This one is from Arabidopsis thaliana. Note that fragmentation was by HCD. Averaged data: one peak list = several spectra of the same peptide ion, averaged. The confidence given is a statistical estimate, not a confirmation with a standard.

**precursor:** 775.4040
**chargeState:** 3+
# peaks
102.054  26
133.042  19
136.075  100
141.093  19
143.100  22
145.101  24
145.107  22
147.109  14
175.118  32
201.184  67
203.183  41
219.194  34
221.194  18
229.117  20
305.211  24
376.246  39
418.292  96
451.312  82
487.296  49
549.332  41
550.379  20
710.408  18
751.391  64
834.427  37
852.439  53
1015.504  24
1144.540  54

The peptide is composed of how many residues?
Its length is 14 residues.

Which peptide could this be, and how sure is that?
[iTRAQ8plex]-IMSDTYEIVEEC[Carbamidomethyl]VK[iTRAQ8plex] (confidence 99%)

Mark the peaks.
- 102.054: immonium E
- 133.042: immonium C(cam)
- 136.075: immonium Y
- 229.117: int(VE)
- 305.211: intact tag
- 418.292: b1
- 451.312: y1
- 549.332: b2
- 550.379: y2
- 710.408: y3
- 751.391: b4
- 834.427: b5-H2O
- 852.439: b5
- 1015.504: b6
- 1144.540: b7

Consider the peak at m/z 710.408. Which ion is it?
That's y3 at m/z 710.408, in other words the last 3 residues (CVK), charge 1+.

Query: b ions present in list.
b1, b2, b4, b5, b6 and b7.

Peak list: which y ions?
y1, y2 and y3.